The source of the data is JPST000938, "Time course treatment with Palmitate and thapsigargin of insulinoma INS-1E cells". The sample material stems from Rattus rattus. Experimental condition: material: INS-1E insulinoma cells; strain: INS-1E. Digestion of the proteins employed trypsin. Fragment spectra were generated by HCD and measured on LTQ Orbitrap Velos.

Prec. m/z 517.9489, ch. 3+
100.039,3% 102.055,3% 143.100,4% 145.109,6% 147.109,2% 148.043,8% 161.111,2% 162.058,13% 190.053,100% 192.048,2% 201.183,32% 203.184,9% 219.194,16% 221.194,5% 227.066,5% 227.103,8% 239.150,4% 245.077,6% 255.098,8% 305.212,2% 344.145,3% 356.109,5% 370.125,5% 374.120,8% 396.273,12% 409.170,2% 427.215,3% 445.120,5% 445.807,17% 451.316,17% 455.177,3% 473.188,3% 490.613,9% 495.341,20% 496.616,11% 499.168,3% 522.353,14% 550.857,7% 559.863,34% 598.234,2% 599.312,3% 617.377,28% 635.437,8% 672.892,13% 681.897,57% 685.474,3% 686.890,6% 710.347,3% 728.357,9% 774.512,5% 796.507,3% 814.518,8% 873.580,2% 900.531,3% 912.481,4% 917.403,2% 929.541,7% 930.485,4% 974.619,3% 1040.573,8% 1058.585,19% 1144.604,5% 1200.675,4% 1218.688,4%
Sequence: (+42.01)-M(+15.99)EDEVVRIAK(+304.21) (almost certain)
Formula: C59[13C]7H114N17[15N]O22S; Mass error: -2.1 ppm; Share of listed intensity explained: 66%; Bond coverage: 9 of 9; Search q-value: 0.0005; Residues the ladder does not order: none
Annotation:
immonium E 102.055
a1 162.058
b1 190.053
ED-H2O internal 227.066
ED internal 245.077
b2-CH4SO 255.098
cleaved tag 305.212
DEV internal 344.145
EDE-H2O internal 356.109
b3-CH4SO 370.125
EDE internal 374.120
y4++ 396.273
y5++ 445.807
y1 451.316
EDEV internal 473.188
y6++ 495.341
prec-CH4SO+++ 496.616
b4-CH4SO 499.168
y2 522.353
y7-H2O++ 550.857
y7++ 559.863
b5-CH4SO 598.234
y8++ 617.377
y3 635.437
y9-H2O++ 672.892
y9++ 681.897
y4-NH3 774.512
y5-NH3 873.580
b7 917.403